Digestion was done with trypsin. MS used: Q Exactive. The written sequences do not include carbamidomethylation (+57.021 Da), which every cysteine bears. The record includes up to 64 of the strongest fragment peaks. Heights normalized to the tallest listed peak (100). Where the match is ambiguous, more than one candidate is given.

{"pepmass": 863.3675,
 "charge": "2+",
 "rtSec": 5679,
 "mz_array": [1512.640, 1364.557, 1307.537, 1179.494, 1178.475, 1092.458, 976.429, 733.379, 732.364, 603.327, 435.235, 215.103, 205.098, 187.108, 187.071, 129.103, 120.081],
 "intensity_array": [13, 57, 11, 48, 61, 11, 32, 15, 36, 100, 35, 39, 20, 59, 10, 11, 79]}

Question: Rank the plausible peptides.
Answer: DVFGESDEDEPAPYR 0.99

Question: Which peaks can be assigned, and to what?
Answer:
y5: 603.327
immonium F: 120.081
y10: 1178.475
a2: 187.108
y12: 1364.557
b2: 215.103
y6: 732.364
y3: 435.235
y8: 976.429
int(FG): 205.098
y11: 1307.537
int(GE): 187.071